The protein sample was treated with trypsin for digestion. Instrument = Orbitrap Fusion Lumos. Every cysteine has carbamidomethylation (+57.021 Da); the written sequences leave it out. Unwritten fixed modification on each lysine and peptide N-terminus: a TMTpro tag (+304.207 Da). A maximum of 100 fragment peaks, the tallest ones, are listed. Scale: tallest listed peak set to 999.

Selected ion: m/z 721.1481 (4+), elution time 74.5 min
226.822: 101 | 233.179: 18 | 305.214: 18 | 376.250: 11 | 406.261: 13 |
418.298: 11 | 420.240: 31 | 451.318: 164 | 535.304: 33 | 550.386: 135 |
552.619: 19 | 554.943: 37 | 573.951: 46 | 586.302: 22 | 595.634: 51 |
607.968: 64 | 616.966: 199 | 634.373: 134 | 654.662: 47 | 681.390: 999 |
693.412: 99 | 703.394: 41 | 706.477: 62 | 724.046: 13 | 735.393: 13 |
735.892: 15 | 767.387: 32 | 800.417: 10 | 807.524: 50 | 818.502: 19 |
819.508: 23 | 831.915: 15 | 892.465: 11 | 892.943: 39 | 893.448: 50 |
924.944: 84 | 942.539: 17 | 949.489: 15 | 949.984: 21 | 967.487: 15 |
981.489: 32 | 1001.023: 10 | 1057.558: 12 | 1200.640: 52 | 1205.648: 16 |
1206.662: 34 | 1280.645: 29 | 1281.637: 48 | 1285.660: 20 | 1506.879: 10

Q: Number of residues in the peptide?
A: 20 residues long.

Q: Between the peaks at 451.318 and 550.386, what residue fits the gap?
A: The gap equals 99.068 and corresponds to valine (V), which has a residue mass of 99.068.

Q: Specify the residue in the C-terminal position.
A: K = lysine.

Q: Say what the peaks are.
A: {"451.318": "y1", "550.386": "y2", "706.477": "y4", "807.524": "y5", "376.250": "b1", "767.387": "b10²⁺", "831.915": "b11²⁺", "554.943": "b11³⁺", "573.951": "b12³⁺", "924.944": "b13²⁺", "616.966": "b13³⁺", "981.489": "b14²⁺", "654.662": "b14³⁺", "305.214": "cleaved tag"}

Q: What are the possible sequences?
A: AM(ox)VVDQFREHEGEIITGVVK - high, 99%

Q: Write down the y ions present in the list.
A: y1, y2, y4 and y5.

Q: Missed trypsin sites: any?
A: After R8; 1 in total.

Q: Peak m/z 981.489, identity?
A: The ion observed at m/z 981.489 is b14²⁺. It represents the first 14 residues (AMVVDQFREHEGEI), charge 2+.